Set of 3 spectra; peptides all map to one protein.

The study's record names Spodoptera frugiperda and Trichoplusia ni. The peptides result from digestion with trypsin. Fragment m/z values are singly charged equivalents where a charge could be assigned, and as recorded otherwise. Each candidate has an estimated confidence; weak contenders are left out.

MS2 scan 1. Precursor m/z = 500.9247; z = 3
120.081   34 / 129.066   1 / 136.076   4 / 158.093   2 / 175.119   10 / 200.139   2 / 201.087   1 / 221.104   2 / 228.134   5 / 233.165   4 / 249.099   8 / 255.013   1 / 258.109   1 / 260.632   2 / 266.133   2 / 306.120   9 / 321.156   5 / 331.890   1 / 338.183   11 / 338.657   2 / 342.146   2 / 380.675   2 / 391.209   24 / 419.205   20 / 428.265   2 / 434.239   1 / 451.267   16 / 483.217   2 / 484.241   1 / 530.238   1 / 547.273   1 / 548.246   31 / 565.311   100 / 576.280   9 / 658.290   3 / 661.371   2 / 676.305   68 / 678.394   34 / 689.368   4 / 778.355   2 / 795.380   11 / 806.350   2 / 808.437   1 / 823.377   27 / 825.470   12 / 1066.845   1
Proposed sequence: (-17.03)-QHGIEQFINLYR
Probability: 99%
Assigned peaks:
mz,ion
120.081,immonium F
136.076,immonium Y
158.093,y1-NH3+
175.119,y1+
200.139,IN-CO internal
221.104,a2+
228.134,IN internal
249.099,b2+
258.109,EQ internal
306.120,b3+
321.156,y2-NH3+
338.183,y2+
338.657,b6++
391.209,a4+
419.205,b4+
434.239,y3-NH3+
451.267,y3+
530.238,b5-H2O+
548.246,b5+
565.311,y4+
658.290,b6-H2O+
661.371,y5-NH3+
676.305,b6+
678.394,y5+
795.380,a7+
806.350,b7-NH3+
808.437,y6-NH3+
823.377,b7+
825.470,y6+

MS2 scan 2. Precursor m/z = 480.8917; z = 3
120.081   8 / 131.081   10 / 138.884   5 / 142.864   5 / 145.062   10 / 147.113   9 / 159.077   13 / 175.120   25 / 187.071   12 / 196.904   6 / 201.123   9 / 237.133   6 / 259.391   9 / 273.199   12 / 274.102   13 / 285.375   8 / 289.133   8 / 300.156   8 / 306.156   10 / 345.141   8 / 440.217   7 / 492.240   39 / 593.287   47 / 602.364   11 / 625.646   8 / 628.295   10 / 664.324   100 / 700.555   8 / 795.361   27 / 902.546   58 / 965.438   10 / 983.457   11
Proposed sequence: ASGEISTMATWMR
Probability: 99%
Assigned peaks:
mz,ion
131.081,a2+
145.062,SG internal
159.077,b2+
175.120,y1+
187.071,GE internal
201.123,IS internal
274.102,SGE internal
289.133,y2-NH3+
300.156,GEI internal
306.156,y2+
345.141,b4+
440.217,b5-H2O+
492.240,y3+
593.287,y4+
628.295,b7-H2O+
664.324,y5+
795.361,y6+
965.438,y8-H2O+

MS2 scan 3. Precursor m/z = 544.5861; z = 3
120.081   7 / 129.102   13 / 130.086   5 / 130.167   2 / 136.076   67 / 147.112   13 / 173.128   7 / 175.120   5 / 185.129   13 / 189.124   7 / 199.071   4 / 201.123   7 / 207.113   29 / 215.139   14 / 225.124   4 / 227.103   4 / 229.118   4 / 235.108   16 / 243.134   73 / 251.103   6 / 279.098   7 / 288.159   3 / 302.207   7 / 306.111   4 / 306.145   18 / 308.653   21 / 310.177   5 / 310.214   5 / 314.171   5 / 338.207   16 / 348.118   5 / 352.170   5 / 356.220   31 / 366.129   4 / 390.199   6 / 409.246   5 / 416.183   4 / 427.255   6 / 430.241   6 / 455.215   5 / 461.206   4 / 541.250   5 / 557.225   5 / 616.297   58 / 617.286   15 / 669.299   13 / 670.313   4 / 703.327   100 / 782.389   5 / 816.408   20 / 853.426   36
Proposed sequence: YDSISSYISPENEK
Probability: 99%
Assigned peaks:
mz,ion
129.102,y1-H2O+
130.086,y1-NH3+
136.076,immonium Y
147.112,y1+
173.128,SI-CO internal
201.123,SI internal
227.103,PE internal
251.103,a2+
279.098,b2+
288.159,SIS internal
308.653,y5++
348.118,b3-H2O+
352.170,y6++
366.129,b3+
390.199,y3+
461.206,b4-H2O+
616.297,y5+
703.327,y6+
816.408,y7+

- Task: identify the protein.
  Glutamate--cysteine ligase (LOC113492726, A0A7E5VCZ2, Trichoplusia ni).

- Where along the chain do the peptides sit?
  QHGIEQFINLYR (58-69), YDSISSYISPENEK (360-373), ASGEISTMATWMR (589-601).

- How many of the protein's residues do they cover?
  Of the 667 residues in the protein, the peptides cover 39, or 6%.